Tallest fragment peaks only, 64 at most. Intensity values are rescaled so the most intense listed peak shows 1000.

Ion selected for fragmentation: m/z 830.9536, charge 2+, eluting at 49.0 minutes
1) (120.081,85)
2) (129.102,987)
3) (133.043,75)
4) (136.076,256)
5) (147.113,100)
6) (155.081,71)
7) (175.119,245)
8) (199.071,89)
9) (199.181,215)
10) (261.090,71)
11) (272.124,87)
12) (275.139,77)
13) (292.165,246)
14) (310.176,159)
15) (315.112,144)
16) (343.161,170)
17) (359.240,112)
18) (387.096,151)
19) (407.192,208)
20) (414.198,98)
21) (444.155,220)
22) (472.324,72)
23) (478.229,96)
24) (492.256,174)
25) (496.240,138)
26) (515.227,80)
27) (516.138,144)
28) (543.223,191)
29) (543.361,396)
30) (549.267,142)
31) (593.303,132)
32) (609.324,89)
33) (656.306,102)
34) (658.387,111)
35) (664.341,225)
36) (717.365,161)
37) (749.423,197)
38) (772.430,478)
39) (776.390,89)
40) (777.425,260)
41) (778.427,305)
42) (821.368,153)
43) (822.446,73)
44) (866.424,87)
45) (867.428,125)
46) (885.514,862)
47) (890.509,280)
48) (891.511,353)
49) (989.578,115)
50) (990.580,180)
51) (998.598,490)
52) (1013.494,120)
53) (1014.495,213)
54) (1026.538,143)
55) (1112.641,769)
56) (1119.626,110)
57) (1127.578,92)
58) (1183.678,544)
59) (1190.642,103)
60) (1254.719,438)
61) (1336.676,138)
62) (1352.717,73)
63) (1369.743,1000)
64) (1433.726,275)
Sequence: YKDAANLLNDALAIR - confident, 99%
Modified residues: none
Theoretical neutral mass: 1659.8944 Da
Mass error: -1.1 ppm
Bonds covered: 13 of 14
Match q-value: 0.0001
Source protein: Kinesin light chain 1 (KLC1, Q07866)
Residues: 271-285
Protein's organism: Homo sapiens
Order not fixed by the main ion series: A13-I14
Explained peaks: 136.08 imm Y, 175.12 y1, 275.14 b2-NH3, 292.17 b2, 343.16 internal LND, 359.24 y3, 407.19 b3, 414.20 internal LNDA, 472.32 y4, 478.23 b4, 543.36 y5, 549.27 b5, 658.39 y6, 749.42 y14^2, 772.43 y7, 776.39 b7, 822.45 precursor-NH3^2, 885.51 y8, 998.60 y9, 1112.64 y10, 1183.68 y11, 1254.72 y12, 1352.72 y13-NH3, 1369.74 y13

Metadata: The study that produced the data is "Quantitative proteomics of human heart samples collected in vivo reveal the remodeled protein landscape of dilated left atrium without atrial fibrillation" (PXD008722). Species of origin: Homo sapiens. Digestion protease: trypsin. Spectra from Q Exactive, fragmentation method HCD.